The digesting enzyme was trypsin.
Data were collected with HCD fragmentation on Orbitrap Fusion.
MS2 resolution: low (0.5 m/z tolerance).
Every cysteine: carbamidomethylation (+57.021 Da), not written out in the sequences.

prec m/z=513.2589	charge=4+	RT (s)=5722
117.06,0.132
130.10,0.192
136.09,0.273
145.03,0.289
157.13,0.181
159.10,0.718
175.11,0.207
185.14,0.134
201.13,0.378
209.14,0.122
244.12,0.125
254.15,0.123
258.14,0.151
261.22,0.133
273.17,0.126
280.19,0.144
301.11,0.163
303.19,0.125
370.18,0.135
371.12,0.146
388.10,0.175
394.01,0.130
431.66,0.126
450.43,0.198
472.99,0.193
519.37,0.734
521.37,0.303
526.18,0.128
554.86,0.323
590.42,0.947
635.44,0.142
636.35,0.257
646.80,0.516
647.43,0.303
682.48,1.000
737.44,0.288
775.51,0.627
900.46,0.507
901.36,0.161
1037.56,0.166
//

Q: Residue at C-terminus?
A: Arginine (R).

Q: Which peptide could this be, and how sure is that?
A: SGQDIWAIAAHYTDAFKR
Certainty: 99%

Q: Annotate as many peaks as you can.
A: {"y1 +R": 175.11, "y2 +K": 303.19, "y3 +F": 450.43, "y4 +A": 521.37, "y4++": 261.22, "y5 +D": 636.35, "y6 +T": 737.44, "y7 +Y": 900.46, "y8 +H": 1037.56, "y8++": 519.37, "y9++ +A": 554.86, "y10++ +A": 590.42, "y10+++": 394.01, "y11++ +I": 646.80, "y11+++": 431.66, "y12++ +A": 682.48, "y13++ +W": 775.51, "b2 +SG": 145.03, "b3 +Q": 273.17, "b4 +D": 388.10, "y1-H2O": 157.13, "b4-H2O": 370.18, "b4-NH3": 371.12, "a2": 117.06, "Y immonium": 136.09, "W immonium": 159.10, "y7 M+1": 901.36}

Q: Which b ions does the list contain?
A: b2, b3 and b4.

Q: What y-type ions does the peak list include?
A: y1, y2, y3, y4, y5, y6, y7, y8, y9, y10, y11, y12 and y13.